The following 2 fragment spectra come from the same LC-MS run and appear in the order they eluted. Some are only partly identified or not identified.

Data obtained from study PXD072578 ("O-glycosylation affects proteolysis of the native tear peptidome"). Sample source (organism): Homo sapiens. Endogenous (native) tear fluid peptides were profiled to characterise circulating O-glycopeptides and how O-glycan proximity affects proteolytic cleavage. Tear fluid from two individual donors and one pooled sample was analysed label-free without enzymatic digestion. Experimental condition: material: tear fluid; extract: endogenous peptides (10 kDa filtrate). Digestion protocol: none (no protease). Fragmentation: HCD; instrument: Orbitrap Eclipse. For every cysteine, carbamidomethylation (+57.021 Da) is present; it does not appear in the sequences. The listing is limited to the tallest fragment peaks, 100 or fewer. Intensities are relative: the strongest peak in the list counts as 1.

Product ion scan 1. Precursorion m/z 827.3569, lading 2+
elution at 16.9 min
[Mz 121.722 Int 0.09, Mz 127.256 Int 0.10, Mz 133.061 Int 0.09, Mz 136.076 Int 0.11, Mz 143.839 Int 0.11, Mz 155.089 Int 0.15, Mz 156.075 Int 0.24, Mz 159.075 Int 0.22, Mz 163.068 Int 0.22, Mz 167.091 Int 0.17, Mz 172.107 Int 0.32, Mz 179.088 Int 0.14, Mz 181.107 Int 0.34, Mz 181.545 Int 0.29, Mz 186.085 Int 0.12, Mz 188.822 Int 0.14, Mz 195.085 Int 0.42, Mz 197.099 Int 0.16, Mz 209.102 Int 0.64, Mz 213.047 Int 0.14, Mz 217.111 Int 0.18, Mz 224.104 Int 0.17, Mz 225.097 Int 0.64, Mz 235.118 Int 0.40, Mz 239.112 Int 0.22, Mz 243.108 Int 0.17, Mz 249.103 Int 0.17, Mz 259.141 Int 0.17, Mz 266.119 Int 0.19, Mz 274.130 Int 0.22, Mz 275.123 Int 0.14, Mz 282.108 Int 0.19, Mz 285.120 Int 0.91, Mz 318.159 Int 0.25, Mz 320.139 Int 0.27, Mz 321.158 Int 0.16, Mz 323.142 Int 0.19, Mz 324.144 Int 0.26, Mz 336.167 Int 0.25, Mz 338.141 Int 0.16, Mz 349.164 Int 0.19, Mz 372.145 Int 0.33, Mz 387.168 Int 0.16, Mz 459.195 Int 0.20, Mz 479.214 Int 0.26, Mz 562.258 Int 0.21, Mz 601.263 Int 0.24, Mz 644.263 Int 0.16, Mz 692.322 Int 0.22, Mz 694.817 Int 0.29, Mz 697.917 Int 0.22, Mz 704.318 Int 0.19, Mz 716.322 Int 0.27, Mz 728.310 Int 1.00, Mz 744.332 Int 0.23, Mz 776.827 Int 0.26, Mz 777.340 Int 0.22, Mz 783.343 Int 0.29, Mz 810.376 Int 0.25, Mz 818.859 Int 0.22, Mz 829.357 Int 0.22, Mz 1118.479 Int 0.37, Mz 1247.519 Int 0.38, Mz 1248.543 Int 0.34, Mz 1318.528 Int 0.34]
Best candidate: TPHAETSSGGQAASSHE
Match confidence: highly likely, 95%
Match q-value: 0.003
Explained peaks:
- 285.120: y(2) +HE
- 372.145: y(3) +S
- 601.263: y(6) +AAS
- 1118.479: y(12)
- 1247.519: y(13) +E
- 1318.528: y(14) +A
- 728.310: y(15)(2+) +H
- 776.827: y(16)(2+) +P
- 336.167: b(3) +TPH
- 318.159: b(3)-18
- 818.859: precursor-17(2+)
- 243.108: GGQ internal

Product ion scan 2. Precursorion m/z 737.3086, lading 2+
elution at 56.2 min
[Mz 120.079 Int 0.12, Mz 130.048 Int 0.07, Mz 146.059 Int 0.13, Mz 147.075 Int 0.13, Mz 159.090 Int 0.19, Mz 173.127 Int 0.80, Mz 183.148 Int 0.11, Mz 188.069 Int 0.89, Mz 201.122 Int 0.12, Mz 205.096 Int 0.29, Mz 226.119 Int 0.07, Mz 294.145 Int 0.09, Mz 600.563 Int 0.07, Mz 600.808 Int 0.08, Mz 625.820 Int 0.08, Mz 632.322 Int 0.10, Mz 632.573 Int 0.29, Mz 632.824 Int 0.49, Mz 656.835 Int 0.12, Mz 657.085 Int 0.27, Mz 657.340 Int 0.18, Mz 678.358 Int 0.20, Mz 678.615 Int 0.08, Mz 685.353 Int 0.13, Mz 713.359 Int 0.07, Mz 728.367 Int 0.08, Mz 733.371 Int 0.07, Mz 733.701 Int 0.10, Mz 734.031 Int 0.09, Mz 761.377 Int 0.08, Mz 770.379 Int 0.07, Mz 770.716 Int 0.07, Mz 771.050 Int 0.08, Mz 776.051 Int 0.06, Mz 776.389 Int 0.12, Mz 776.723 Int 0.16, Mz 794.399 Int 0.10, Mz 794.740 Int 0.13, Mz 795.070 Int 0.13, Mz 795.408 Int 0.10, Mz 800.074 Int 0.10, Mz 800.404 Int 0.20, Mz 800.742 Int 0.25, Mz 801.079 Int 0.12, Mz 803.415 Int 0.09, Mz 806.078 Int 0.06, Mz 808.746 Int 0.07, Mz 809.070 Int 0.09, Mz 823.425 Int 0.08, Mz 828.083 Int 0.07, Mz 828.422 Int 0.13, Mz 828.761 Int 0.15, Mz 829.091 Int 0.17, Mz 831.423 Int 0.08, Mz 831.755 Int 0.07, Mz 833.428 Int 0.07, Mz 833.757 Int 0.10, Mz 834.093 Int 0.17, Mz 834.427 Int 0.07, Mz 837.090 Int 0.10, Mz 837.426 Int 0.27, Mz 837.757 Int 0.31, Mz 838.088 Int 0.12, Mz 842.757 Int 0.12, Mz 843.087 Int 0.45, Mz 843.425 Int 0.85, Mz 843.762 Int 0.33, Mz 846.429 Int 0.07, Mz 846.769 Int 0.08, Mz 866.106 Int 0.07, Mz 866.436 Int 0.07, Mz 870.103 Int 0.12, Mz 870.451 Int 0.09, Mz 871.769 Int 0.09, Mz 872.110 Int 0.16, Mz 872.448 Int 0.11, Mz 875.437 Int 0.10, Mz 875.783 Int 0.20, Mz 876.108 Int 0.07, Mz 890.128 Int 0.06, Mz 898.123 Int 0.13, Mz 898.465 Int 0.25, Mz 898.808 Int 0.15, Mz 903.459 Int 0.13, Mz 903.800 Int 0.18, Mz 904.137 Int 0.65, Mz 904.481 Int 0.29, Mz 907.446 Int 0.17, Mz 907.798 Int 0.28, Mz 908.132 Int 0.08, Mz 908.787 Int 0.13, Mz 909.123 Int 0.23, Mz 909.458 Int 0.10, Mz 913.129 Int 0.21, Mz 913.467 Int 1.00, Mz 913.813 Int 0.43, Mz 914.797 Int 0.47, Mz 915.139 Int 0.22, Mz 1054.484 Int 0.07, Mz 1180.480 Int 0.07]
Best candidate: no reliable match